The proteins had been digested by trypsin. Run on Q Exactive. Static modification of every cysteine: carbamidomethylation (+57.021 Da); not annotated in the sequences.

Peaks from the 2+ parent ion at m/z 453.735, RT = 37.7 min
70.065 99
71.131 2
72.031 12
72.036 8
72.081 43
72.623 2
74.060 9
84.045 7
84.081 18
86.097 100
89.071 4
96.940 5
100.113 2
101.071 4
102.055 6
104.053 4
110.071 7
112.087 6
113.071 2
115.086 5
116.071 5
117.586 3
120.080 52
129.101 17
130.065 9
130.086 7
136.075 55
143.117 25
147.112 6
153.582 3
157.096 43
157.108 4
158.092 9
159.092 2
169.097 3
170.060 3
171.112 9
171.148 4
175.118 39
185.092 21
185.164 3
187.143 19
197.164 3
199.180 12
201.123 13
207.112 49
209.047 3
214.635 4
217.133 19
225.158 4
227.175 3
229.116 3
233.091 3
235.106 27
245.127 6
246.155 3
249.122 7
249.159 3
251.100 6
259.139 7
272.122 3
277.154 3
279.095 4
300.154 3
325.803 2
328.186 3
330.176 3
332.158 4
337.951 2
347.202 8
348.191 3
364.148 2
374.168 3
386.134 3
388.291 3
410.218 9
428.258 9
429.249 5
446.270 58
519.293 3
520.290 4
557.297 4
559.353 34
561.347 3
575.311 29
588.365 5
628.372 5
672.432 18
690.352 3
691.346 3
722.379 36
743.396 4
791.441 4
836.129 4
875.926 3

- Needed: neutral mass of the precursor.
  905.455 Da [(m/z − 1.00728) × 2].

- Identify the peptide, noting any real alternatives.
  SPFESLAR
Confidence: 0.99

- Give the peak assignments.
  86.097 Imm-L/I, 70.065 Imm-P, 446.270 y4, 120.080 Imm-F, 157.096 a2, 175.118 y1, 722.379 y6, 575.311 y5, 185.092 b2, 217.133 PF-CO internal, 201.123 SL internal, 158.092 y1-NH3, 428.258 y4-H2O, 410.218 y7++, 84.045 Imm-E-H2O, 102.055 Imm-E, 112.087 Imm-R-NH3, 245.127 PF internal, 557.297 y5-H2O, 157.108 y1-H2O, 214.635 y4-H2O++, 332.158 b3, 246.155 y2, 374.168 PFE internal, 364.148 FES internal
Apparently also in the isolation window: AYIIVATR, 2+, precursor 453.77. Ions: 235.106 b2, 347.202 y3, 348.191 b3, 559.353 y5, 672.432 y6